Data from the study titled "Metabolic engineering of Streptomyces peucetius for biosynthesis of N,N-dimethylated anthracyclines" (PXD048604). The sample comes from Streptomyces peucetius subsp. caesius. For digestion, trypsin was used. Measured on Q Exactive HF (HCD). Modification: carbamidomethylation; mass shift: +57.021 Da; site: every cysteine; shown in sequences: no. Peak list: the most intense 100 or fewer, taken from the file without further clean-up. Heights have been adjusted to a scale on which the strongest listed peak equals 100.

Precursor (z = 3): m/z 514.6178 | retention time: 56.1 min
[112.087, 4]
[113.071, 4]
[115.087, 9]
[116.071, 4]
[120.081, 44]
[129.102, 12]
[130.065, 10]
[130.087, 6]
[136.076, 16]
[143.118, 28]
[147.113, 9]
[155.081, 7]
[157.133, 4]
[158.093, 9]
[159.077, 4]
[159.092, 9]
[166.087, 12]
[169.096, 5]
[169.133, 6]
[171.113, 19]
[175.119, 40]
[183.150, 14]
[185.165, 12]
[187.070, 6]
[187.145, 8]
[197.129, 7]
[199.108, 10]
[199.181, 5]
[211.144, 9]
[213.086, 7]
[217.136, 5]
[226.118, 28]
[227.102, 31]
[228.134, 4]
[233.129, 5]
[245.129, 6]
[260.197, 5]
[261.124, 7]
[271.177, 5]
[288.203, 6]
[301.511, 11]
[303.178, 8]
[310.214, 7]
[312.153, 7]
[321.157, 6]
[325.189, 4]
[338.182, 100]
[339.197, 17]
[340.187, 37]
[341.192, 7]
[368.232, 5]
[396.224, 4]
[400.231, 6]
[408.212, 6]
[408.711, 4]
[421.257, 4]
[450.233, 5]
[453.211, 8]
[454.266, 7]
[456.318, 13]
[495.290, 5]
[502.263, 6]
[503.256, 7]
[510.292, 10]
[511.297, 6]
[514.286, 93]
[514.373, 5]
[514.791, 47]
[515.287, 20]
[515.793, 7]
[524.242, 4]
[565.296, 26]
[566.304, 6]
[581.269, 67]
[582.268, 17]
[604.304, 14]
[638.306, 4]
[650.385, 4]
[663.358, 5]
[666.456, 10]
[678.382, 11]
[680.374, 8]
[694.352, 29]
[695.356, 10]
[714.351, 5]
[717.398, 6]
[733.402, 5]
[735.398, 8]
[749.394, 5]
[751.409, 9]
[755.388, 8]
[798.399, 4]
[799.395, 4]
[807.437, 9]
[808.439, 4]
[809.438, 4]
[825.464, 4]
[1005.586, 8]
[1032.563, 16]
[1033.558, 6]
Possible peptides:
  VAPELPQILGADYR (confidence 99%)
Elemental formula: C70H112N18O21 | Precursor neutral mass: 1540.832 Da | Order not shown by the fragments: V1-A2, P3-L5, P6-Q7
Fragment ions: 175.119 y1 +R, 338.182 y2 +Y, 453.211 y3 +D, 524.242 y4 +A, 581.269 y5 +G, 694.352 y6 +L, 807.437 y7 +I, 171.113 b2 +VA, 510.292 b5 +PEL, 735.398 b7 +PQ, 158.093 y1-NH3, 321.157 y2-NH3, 717.398 b7-H2O, 143.118 a2, 340.187 int. PEL, 565.296 int. PELPQ, 678.382 int. PELPQI, 112.087 immonium R-NH3, 136.076 immonium Y, 341.192 int. PEL M+1, 511.297 b5 M+1, 566.304 int. PELPQ M+1, 582.268 y5 M+1, 695.356 y6 M+1, 808.439 y7 M+1, 809.438 y7 M+2